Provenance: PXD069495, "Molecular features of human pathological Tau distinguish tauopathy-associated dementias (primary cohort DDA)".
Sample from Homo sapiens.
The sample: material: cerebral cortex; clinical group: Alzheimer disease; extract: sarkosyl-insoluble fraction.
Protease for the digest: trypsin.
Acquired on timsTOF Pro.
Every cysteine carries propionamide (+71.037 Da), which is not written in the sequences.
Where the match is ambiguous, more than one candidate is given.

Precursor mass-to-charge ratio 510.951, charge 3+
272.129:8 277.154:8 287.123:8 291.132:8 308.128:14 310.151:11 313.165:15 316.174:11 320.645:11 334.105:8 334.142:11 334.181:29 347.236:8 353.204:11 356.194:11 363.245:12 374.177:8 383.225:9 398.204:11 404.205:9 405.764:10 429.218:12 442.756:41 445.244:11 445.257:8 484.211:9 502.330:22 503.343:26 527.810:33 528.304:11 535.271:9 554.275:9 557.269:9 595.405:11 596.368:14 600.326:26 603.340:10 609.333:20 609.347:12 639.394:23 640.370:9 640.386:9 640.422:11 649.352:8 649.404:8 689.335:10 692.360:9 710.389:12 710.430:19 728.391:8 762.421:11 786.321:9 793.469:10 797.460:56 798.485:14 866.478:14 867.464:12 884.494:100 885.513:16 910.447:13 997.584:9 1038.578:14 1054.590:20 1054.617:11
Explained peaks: y8 = 884.494, y7 = 797.460, y8++ = 442.756, y10++ = 527.810, y11-H2O++ = 600.326, y5 = 639.394, y4 = 502.330, y11++ = 609.333, y10 = 1054.590, y6 = 710.430, y8-H2O = 866.478, y8-NH3 = 867.464, int(AHT) = 310.151, y9 = 997.584, int(IY) = 277.154
Possible peptides:
* AEIYGISSAHTLLR (99%)
Chemical formula: C68H111N19O21; Theoretical neutral mass: 1529.8202 Da; Intensity explained: 43%; Bonds covered: 8 of 13; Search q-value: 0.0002; Protein: Alpha-aminoadipic semialdehyde synthase, mitochondrial (AASS, Q9UDR5); Location: 709-722; Protein's organism: Homo sapiens; Observed mass: 1529.831 Da; Residues whose order the peaks leave open: A1-I3, T11-R14